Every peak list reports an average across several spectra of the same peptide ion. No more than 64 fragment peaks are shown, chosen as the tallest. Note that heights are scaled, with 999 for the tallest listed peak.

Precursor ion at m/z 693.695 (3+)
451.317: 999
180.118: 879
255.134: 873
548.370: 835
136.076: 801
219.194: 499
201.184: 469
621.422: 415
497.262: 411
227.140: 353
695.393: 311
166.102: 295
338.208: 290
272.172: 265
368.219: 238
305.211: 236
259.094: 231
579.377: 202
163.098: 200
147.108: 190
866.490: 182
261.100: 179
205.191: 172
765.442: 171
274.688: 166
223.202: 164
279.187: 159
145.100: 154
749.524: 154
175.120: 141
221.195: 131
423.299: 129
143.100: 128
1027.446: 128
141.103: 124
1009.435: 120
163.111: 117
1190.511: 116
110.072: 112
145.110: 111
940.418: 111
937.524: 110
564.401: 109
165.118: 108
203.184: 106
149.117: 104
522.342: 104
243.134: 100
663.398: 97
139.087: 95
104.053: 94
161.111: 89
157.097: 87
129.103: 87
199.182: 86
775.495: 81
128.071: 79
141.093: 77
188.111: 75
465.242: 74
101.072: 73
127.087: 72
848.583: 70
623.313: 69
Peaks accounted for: 104.053 immonium M, 136.076 immonium Y, 274.688 y2++, 305.211 whole tag, 451.317 y1, 465.242 b1, 548.370 y2, 623.313 b3, 663.398 y3, 940.418 b6, 1009.435 b7-H2O, 1027.446 b7, 1190.511 b8
Suggested sequence: (itraq8)-C(cam)GTAMDSYLIDPK(itraq8)
ID confidence: 99%
Modified residues: an iTRAQ 8-plex tag on the N-terminus, carbamidomethylation on C1 and an iTRAQ 8-plex tag on K13
Chemical formula: C76[13C]14H147N21[15N]2O28S2
Bonds covered: 8 of 12
Source protein: DNA topoisomerase 1 (topA, P06612)
Protein positions: 665-677
Taxon: Escherichia coli
Residues the ladder does not order: G2-T3, A4-D6

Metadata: In terms of species, the sample is from Escherichia coli. Fragmentation by HCD.